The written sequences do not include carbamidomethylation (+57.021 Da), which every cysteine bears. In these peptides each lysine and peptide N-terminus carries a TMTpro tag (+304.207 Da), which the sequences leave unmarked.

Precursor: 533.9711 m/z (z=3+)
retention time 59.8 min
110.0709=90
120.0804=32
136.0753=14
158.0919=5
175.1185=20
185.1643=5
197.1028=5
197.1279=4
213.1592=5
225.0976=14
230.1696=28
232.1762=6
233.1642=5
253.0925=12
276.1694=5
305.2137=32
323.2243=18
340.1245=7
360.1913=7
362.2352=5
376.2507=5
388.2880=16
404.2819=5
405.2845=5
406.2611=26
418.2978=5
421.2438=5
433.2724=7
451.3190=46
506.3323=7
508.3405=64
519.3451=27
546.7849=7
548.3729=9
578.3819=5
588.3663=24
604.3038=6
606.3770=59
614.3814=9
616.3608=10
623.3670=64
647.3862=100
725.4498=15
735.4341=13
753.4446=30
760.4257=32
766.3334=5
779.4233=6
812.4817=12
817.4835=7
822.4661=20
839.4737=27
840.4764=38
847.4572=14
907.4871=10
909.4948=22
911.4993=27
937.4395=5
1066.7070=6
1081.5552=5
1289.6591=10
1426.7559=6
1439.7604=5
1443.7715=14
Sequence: TLSFSHDGK
Est. probability: 99%
Elemental formula: C59[13C]14H116N14[15N]4O21 | Theoretical neutral mass: 1598.8914 Da | Error: +0.1 ppm | Intensity explained: 60% | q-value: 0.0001 | Protein: THO complex subunit 3 (Thoc3, Q8VE80) | Neutral mass: 1598.891 Da
Labelled peaks: 110.07 = immonium H; 508.34 = y2; 623.37 = y3; 606.38 = b3; 451.32 = y1; 840.48 = b5; 305.21 = cleaved tag; 760.43 = y4; 120.08 = immonium F; 753.44 = b4; 519.35 = b2; 406.26 = b1; 588.37 = b3-18; 822.47 = b5-18; 725.45 = a4; 847.46 = y5; 225.10 = int SH; 735.43 = b4-18; 253.09 = int HD; 812.48 = a5; 546.78 = b7^2+; 340.12 = int SHD; 578.38 = a3; 197.10 = int SH-28; 1081.56 = y7

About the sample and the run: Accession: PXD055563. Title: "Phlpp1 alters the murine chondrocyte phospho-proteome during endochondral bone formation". Sampled organism(s): Mus musculus. Conditions of this sample: material: chondrocytes; extract: total protein (unenriched); fraction: 11. Digested with trypsin. Measured on Orbitrap Fusion Lumos.